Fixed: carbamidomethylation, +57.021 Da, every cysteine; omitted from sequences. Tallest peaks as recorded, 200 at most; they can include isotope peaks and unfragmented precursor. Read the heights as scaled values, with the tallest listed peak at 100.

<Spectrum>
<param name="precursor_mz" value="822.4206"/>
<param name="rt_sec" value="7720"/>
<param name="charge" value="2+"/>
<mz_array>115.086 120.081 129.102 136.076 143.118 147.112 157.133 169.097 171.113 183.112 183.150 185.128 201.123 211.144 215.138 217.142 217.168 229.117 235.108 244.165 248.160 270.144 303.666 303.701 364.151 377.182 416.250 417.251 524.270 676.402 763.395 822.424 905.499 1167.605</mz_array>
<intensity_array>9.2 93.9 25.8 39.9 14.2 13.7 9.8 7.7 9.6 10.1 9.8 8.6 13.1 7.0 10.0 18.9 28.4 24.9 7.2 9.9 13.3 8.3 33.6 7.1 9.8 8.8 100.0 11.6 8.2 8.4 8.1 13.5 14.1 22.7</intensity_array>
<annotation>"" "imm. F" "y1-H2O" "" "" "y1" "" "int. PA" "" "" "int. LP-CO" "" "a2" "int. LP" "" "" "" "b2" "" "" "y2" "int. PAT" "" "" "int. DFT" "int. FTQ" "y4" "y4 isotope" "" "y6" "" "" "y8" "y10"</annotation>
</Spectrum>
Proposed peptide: LDFTDFTQFLPATK (99%)
PTMs: none
Molecular formula: C78H114N16O23
Monoisotopic mass: 1642.8243 Da
Precursor mass error: +1.4 ppm
Matched intensity: 61%
Bond coverage: 7 of 13
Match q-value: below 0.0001
Source protein: 3'-5' exonuclease DinG (dinG, A0AAX1K382)
Measured neutral mass: 1642.827 Da
Stretches of unproven order: L1-D2, F3-T4, D5-F6, T7-Q8, F9-L10, P11-A12

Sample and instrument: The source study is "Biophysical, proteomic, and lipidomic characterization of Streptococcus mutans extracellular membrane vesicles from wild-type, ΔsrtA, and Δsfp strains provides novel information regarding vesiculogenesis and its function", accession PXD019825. Material from Streptococcus mutans serotype C was analysed. Sample conditions: material: cytoplasmic membrane; medium: Terleckyj defined medium; genotype: wild type. Digestion protease: trypsin. Acquisition instrument: Q Exactive HF.